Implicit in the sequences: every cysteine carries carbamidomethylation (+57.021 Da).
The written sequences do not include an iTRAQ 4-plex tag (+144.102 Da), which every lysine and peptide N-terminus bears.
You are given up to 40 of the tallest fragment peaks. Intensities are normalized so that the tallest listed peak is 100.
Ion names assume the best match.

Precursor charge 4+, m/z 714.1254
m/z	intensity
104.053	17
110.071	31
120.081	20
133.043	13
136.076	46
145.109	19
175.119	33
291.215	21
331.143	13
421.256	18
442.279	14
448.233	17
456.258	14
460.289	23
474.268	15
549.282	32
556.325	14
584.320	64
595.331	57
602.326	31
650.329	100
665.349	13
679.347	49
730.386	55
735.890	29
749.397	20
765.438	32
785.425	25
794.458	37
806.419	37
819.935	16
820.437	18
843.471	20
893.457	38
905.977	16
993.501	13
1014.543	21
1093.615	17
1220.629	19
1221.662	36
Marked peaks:
175.119	y1
595.331	y5
765.438	y7
1093.615	y10
1221.662	y12
474.268	b3
602.326	b4
730.386	b5
843.471	b6
456.258	b3-H2O
584.320	b4-H2O
331.143	int CVA
104.053	Imm-M
110.071	Imm-H
133.043	Imm-C(cam)
145.109	cleaved tag
Leading candidate: DITQQLQSMCVALGASIQGLPSHVR
Match probability: 90%
Formula: C118[13C]3H205N36[15N]O38S2; Mass error: -1.2 ppm; Bonds covered: 9 of 24; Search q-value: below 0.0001; Protein match: Perilipin-3 (Plin3, Q9DBG5); Location: 336-360; Species: Mus musculus

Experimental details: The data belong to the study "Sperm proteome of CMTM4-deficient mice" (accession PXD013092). organism=Mus musculus. The sample: material: sperm; itraq mix: Cmtm4 knockout and wild type. Digested with trypsin. Instrument = Q Exactive.